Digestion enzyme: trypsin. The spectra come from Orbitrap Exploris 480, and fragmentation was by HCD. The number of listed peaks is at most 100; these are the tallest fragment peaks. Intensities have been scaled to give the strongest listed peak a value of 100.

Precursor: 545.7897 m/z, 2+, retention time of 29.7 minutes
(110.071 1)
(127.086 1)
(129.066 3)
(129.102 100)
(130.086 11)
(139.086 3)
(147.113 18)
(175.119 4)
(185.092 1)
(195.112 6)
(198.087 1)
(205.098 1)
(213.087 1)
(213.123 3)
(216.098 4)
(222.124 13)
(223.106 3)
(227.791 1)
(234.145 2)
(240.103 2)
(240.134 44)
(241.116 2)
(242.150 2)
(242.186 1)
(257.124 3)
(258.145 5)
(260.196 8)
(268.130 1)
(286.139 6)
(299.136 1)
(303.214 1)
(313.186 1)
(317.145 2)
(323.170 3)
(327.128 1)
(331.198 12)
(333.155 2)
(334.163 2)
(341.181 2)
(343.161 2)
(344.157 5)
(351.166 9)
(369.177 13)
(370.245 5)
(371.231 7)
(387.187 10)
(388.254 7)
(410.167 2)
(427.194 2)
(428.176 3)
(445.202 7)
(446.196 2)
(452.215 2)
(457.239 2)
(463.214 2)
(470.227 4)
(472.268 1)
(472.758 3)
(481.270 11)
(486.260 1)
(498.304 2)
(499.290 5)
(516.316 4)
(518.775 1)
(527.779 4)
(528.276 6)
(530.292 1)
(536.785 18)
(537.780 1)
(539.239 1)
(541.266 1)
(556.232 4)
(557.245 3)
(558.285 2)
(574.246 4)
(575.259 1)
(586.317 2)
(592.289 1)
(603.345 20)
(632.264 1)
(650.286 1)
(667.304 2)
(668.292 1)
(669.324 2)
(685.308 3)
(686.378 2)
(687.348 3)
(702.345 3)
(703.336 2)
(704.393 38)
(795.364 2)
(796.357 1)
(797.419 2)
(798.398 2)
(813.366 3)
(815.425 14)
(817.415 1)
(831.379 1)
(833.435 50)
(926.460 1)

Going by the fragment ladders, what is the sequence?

Precursor: m/z 545.7897; charge: 2+; neutral mass: 1089.565 Da.

Beginning at water plus a proton (19.018), read the y ions from the C-terminus:
y1 147.113: +128.095 = K
y2 260.196: +113.083 = L/I
y3 388.254: +128.058 = Q
y4 516.316: +128.062 = Q
y5 603.345: +87.029 = S
y6 704.393: +101.048 = T
y7 833.435: +129.042 = E
MH+ - last y ion: 257.14 = a gap that could be E + K, or R + T

The b ions, taken from the N-terminus, build up from a proton (1.007):
b2 258.145: +257.138 = a gap that could be E + K, or R + T
b3 387.187: +129.042 = E
b5 575.259: +188.072 = a gap that could be G + M, or S + T
b7 831.379: +256.120 = a mass that would fit Q + Q
MH+ minus water minus the last b ion: 241.18 = a gap that could be K + L/I

Reading, N- to C-terminus: {257.138}ETSQQLK (unresolved stretches are given as masses). Read L as L or I.

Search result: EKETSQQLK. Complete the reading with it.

EK accounts for the 257.138 gap (calc. 257.138).
Calculated mass 1089.567 Da; observed 1089.565 Da.

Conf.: 0.99
Ion assignments: 129.102 -> y1-H2O; 130.086 -> y1-NH3; 147.113 -> y1; 198.087 -> int SQ-H2O; 216.098 -> int SQ; 240.134 -> b2-H2O; 241.116 -> b2-NH3; 242.150 -> int QL; 242.186 -> y2-H2O; 257.124 -> int QQ; 258.145 -> b2; 260.196 -> y2; 299.136 -> int TSQ-H2O; 317.145 -> int TSQ; 343.161 -> b6-H2O 2+; 344.157 -> int SQQ; 369.177 -> b3-H2O; 370.245 -> y3-H2O; 371.231 -> y3-NH3; 387.187 -> b3; 388.254 -> y3; 445.202 -> int TSQQ; 457.239 -> int SQQL; 470.227 -> b4-H2O; 472.268 -> y8-H2O 2+; 472.758 -> y8-NH3 2+; 481.270 -> y8 2+; 498.304 -> y4-H2O; 499.290 -> y4-NH3; 516.316 -> y4; 536.785 -> precursor-H2O 2+; 575.259 -> b5; 586.317 -> y5-NH3; 603.345 -> y5; 685.308 -> b6-H2O; 686.378 -> y6-H2O; 704.393 -> y6; 813.366 -> b7-H2O; 815.425 -> y7-H2O; 831.379 -> b7; 833.435 -> y7; 926.460 -> b8-H2O